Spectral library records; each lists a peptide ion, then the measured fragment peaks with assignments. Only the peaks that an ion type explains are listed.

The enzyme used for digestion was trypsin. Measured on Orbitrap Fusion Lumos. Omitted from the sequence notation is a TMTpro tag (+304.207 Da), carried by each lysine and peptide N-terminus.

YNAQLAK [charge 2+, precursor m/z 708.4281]
305.2140[0.26] whole tag
314.1455[0.04] int NAQ
427.2310[0.05] int NAQL
440.2831[0.28] a1
451.3198[0.66] y1
468.2776[0.54] b1
522.3568[0.70] y2
554.3250[0.06] a2
582.3204[0.50] b2
625.3627[0.15] a3
635.4407[0.54] y3
653.3577[0.47] b3
699.4213[0.07] precursor-H2O^2
699.9154[0.30] precursor-NH3^2
746.4735[0.10] y4-NH3
753.4217[0.17] a4
763.5001[0.32] y4
781.4157[1.00] b4
834.5364[0.25] y5
866.5048[0.11] a5
894.4996[0.73] b5
931.5508[0.07] y6-NH3
948.5829[0.40] y6
965.5366[0.59] b6
Match probability: 99%

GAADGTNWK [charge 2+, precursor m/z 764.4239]
305.2124[0.41] whole tag
362.2331[0.20] b1
433.2704[0.17] b2
451.3198[0.84] y1
504.3097[0.13] b3
619.3319[1.00] b4
637.3947[0.44] y2
751.4398[0.27] y3
755.4077[0.14] precursor-H2O^2
755.9085[0.17] precursor-NH3^2
777.4050[0.15] b6
891.4429[0.39] b7
909.5118[0.82] y5
1049.5250[0.22] a8
1077.5245[0.30] b8
1166.6033[0.17] y8
Match probability: 99%